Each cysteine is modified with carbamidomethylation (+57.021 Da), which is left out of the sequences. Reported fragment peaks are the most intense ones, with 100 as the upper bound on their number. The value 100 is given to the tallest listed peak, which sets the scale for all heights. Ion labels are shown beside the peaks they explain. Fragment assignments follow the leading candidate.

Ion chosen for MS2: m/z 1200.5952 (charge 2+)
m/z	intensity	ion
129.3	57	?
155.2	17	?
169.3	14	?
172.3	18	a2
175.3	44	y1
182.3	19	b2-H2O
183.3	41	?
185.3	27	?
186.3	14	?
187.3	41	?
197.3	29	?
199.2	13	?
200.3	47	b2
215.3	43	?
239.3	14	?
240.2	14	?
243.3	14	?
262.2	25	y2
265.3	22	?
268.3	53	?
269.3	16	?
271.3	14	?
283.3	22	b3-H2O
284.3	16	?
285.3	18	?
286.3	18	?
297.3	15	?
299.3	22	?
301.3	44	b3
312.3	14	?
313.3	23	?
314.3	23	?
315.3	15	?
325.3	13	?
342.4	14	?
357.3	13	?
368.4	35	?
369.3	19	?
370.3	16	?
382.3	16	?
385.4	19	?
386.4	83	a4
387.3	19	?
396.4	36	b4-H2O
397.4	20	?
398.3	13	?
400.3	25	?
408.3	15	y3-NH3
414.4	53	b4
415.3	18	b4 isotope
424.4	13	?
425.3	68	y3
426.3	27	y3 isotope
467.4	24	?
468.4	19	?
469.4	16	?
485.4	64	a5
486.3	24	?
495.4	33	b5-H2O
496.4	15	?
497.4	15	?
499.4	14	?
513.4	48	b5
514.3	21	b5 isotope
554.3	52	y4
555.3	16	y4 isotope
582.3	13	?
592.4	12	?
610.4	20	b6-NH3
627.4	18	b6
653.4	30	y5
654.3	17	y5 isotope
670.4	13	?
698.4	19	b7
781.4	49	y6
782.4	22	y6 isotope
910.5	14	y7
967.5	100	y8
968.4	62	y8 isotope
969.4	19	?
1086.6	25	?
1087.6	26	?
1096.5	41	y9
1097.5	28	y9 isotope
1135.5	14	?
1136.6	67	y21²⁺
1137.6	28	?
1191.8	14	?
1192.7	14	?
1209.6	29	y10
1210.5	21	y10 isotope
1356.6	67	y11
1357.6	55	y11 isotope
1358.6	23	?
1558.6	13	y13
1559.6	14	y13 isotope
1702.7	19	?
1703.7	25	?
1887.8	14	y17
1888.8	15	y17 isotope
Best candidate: KATIVNAGSSDFLEGEQVEYSR
How sure: probable
Elemental formula: C103H162N28O38 | Calculated monoisotopic mass: 2399.1605 Da | Precursor mass error: +6.4 ppm | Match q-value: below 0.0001 | Observed mass: 2399.176 Da | Stretches of unproven order: G8-S9, S10-D11

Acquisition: The sample under study is from Escherichia coli. Proteins were digested with trypsin. These are HCD spectra acquired on Orbitrap Fusion Lumos. Fragments were measured at unit resolution, so match them within 0.5 m/z.